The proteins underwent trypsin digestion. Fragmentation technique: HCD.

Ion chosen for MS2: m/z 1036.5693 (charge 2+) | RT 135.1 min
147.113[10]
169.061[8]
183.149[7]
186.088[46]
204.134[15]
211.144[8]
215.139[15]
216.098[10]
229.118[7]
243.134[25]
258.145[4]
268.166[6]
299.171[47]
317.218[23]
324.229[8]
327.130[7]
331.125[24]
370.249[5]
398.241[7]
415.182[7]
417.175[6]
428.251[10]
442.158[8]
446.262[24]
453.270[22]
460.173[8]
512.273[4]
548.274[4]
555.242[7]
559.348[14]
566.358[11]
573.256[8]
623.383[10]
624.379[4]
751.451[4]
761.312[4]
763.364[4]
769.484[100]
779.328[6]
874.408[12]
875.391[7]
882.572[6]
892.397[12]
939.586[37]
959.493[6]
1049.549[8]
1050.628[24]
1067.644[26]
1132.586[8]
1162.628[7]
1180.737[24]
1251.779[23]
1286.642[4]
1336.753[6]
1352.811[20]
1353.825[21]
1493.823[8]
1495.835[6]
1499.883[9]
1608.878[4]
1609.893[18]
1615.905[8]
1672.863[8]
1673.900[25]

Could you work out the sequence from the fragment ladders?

Neutral precursor mass: 2071.124 Da, from m/z 1036.5693 at charge 2+.

y series from the C-terminal end, starting value H2O + H+ (19.018):
y1 147.113: +128.095 = K
y2 204.134: +57.021 = G
y3 317.218: +113.084 = L/I
y4 446.262: +129.044 = E
y5 559.348: +113.086 = L/I
y7 769.484: +210.136 = a gap that could be L/I + P
y8 882.572: +113.088 = L/I
y9 939.586: +57.014 = G
y10 1067.644: +128.058 = Q
y11 1180.737: +113.093 = L/I
y12 1251.779: +71.042 = A
y13 1352.811: +101.032 = T
y14 1499.883: +147.072 = F
The whole peptide (MH+) lies 572.25 above the last y ion, matching a gap of unknown composition

Series: b; read from: N-terminus; start: a proton (1.007):
b2 243.134: +242.127 = a gap that could be E + L/I, or K + N
b? 573.256: +330.122 = a gap of unknown composition
b? 892.397: +319.141 = a gap of unknown composition

Combined: {242.127}{330.122}FTALQGL{210.136}LELGK. These steps give only the mass of each gap. L is written for L/I.

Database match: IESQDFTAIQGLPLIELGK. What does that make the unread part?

242.127: IE, 242.127 by calculation
330.122: SQD, 330.118 by calculation
210.136: PL, 210.137 by calculation
Whole peptide: calculated 2071.120 Da, measured 2071.124.

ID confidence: 0.99
Peak annotations:
| m/z | ion |
|---|---|
| 147.113 | y1 |
| 183.149 | int(LP-CO) |
| 186.088 | int(QG) |
| 204.134 | y2 |
| 211.144 | int(LP) |
| 215.139 | a2 |
| 216.098 | int(SQ) |
| 243.134 | b2 |
| 268.166 | int(GLP) |
| 299.171 | int(IQG) |
| 317.218 | y3 |
| 324.229 | int(LPL) |
| 331.125 | int(SQD) |
| 428.251 | y4-H2O |
| 446.262 | y4 |
| 453.270 | int(PLIE) |
| 555.242 | b5-H2O |
| 559.348 | y5 |
| 566.358 | int(PLIEL) |
| 573.256 | b5 |
| 769.484 | y7 |
| 874.408 | b8-H2O |
| 875.391 | b8-NH3 |
| 882.572 | y8 |
| 892.397 | b8 |
| 939.586 | y9 |
| 1050.628 | y10-NH3 |
| 1067.644 | y10 |
| 1180.737 | y11 |
| 1251.779 | y12 |
| 1286.642 | b12-NH3 |
| 1352.811 | y13 |
| 1353.825 | y13 iso1 |
| 1499.883 | y14 |
| 1608.878 | b15-H2O |